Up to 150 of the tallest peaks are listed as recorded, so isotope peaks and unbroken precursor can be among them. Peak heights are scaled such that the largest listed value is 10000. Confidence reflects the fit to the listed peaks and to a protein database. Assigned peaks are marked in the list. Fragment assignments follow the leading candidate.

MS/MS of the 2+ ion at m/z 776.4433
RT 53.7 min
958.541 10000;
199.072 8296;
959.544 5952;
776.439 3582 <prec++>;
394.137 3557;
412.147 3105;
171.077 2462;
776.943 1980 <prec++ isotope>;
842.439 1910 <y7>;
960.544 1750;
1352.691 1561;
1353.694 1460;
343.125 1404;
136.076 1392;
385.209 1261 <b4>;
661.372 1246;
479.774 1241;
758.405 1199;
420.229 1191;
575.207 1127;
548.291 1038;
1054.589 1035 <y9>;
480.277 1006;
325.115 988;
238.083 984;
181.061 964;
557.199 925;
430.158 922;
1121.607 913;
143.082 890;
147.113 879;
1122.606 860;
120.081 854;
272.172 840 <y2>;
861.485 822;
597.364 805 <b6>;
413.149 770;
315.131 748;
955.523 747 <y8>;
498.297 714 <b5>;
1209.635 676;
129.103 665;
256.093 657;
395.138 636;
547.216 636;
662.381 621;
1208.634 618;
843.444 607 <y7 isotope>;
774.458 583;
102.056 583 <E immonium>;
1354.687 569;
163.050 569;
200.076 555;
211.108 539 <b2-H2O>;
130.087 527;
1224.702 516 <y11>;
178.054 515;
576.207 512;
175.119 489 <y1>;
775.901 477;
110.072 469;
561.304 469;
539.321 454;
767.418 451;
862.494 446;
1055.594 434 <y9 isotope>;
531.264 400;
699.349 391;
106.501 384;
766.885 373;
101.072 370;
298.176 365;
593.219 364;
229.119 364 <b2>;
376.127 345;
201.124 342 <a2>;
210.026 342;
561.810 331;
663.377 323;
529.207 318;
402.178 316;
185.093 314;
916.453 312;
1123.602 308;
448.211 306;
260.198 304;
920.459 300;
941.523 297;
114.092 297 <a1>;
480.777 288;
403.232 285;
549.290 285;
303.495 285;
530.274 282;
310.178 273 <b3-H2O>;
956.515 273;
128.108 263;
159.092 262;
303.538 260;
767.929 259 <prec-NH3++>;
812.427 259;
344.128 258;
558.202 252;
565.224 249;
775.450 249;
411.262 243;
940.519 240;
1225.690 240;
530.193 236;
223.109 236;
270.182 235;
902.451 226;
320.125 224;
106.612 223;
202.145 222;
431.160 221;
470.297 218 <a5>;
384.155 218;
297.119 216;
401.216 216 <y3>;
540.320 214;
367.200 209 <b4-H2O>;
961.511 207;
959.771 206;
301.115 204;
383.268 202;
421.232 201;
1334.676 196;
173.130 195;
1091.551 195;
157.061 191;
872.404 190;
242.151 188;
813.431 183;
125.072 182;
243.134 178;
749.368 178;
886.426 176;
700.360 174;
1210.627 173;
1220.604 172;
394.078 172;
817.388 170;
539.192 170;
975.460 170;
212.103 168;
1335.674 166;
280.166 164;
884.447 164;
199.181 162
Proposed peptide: (ac)-VSVGIVLPTKDEPR
Match confidence: 40%
Measured neutral mass: 1550.872 Da

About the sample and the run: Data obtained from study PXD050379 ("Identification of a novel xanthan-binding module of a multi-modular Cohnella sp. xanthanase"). The analysed material came from Cohnella sp. Sample conditions: strain: 56 VKM B-36720; genome: JAZDQE000000000; material: culture supernatant (secretome); extract: in-gel tryptic digest. Digestion enzyme: trypsin. Precursors were fragmented using HCD; instrument: Q Exactive HF.